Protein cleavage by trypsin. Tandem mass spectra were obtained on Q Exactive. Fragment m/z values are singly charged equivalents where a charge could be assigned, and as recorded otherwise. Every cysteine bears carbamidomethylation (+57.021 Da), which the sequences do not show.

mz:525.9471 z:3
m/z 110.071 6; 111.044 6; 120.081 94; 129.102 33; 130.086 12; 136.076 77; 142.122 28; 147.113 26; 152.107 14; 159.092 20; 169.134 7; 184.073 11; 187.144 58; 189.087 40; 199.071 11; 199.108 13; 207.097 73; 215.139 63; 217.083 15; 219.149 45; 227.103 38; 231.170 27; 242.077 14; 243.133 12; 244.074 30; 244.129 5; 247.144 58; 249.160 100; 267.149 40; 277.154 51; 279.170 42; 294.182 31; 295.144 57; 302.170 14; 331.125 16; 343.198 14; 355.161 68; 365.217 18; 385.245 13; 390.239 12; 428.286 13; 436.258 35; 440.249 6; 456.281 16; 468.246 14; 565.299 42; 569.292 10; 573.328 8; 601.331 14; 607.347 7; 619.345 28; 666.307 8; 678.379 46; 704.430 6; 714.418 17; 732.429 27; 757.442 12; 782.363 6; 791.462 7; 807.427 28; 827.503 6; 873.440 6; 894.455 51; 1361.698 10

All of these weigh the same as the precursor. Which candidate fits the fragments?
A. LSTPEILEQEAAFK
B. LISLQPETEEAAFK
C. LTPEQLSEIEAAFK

LTPEQLSEIEAAFK, option C.

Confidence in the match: 0.99
Assigned peaks: [(120.081, "immonium F"), (129.102, "y1-H2O"), (130.086, "y1-NH3"), (147.113, "y1"), (187.144, "a2"), (215.139, "b2"), (277.154, "y2-NH3"), (294.182, "y2"), (355.161, "int(PEQ)"), (365.217, "y3"), (436.258, "y4"), (468.246, "int(PEQL)"), (565.299, "y5"), (569.292, "b5"), (678.379, "y6"), (807.427, "y7"), (894.455, "y8"), (1361.698, "y12")]